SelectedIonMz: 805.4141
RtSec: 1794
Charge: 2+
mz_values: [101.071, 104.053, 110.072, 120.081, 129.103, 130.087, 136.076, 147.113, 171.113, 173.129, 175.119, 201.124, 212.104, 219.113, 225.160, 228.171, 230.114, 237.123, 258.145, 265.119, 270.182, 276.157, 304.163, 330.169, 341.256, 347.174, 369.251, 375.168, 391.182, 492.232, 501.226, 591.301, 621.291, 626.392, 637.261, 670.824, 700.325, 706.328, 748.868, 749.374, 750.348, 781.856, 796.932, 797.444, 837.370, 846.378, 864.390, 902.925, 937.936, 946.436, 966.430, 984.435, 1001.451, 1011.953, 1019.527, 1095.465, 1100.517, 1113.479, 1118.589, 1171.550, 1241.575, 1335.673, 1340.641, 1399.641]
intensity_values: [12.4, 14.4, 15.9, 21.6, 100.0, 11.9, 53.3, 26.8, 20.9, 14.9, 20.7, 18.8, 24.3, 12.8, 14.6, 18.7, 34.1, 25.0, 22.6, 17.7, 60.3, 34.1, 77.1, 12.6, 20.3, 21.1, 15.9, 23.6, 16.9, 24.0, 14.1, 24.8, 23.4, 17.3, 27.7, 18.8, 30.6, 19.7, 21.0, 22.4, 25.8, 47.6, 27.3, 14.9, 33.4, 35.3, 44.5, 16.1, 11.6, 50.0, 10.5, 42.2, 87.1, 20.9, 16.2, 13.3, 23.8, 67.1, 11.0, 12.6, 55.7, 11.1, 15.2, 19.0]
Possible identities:
* IGVVKEFMDVTDEK - very strong
Modifications: none
Monoisotopic mass: 1608.8069 Da
Precursor error: +4.2 ppm
Explained intensity: 46%
Protein: Glutamyl-tRNA(Gln) amidotransferase subunit A (gatA, Q6LX43)
Location: 232-245
Order taken from the database: none
Identified fragments:
y1: 147.113
y2: 276.157
y3: 391.182
y4: 492.232
y5: 591.301
y6: 706.328
y7: 837.370
y8: 984.435
y9: 1113.479
y10: 1241.575
y10 2+: 621.291
y11: 1340.641
y11 2+: 670.824
y13 2+: 748.868
b2: 171.113
b3: 270.182
b4: 369.251
b6: 626.392
b9: 1019.527
b10: 1118.589
y1-H2O: 129.103
y1-NH3: 130.087
y2-H2O: 258.145
y8-H2O: 966.430
y9-H2O: 1095.465
a4: 341.256
Imm-M: 104.053
Imm-F: 120.081
y13 2+ 13C: 749.374
Probably mixed in: GATYMSLEYGGNAVHNLSMDER, charge 3, m/z 805.70; its peaks: y1 175.119, b3 230.114, y2 304.163, y5 637.261, y6 750.348, y7 864.390, y8 1001.451, y9 1100.517, y10 1171.550, y13 1399.641

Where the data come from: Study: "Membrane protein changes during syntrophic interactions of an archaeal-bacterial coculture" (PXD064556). Species in the dataset: Nitratidesulfovibrio vulgaris str. Hildenborough and Methanococcus maripaludis S2. Sample conditions: treatment: monoculture; material: whole cells; medium: CCMA medium, anaerobic, 37 °C; time: stationary phase. Proteolysis was carried out with trypsin. Mass spectrometer: Orbitrap Exploris 480. Fragmentation method: HCD.